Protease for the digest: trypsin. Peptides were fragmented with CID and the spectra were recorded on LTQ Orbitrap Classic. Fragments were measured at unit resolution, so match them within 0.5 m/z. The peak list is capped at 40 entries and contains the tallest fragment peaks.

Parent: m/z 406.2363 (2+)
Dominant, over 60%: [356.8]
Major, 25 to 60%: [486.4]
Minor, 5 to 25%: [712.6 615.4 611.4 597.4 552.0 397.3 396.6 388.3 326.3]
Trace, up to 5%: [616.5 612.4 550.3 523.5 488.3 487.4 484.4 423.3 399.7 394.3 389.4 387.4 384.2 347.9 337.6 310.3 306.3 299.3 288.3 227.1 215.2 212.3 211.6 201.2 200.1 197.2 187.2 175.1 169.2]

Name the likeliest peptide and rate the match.
VPEPTLR
Estimated probability: 99%

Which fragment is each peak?
* 175.1 = y1+
* 288.3 = y2+
* 389.4 = y3+
* 486.4 = y4+
* 615.4 = y5+
* 712.6 = y6+
* 356.8 = y6++
* 197.2 = b2+
* 326.3 = b3+
* 423.3 = b4+
* 597.4 = y5-H2O+
* 169.2 = a2+
* 397.3 = precursor-H2O++
* 487.4 = y4+ 13C
* 616.5 = y5+ 13C

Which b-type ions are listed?
b2, b3 and b4.

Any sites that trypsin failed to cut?
There are none.